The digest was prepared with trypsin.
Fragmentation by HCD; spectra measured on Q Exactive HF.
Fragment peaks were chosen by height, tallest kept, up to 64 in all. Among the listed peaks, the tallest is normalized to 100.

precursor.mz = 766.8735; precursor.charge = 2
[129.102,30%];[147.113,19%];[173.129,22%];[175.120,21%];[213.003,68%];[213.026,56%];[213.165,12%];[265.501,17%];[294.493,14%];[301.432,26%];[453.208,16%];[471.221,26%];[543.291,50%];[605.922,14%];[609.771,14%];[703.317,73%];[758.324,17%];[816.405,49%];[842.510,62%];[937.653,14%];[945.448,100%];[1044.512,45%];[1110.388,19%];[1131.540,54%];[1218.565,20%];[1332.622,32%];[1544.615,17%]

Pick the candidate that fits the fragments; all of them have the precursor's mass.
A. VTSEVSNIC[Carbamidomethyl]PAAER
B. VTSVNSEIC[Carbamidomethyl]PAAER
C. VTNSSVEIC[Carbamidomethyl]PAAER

C; VTNSSVEIC[Carbamidomethyl]PAAER.

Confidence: 99%
Fragment assignments: a2 at 173.129, y1 at 175.120, b5-H2O at 471.221, y5 at 543.291, y6 at 703.317, y7 at 816.405, y8 at 945.448, y9 at 1044.512, y10 at 1131.540, y11 at 1218.565, y12 at 1332.622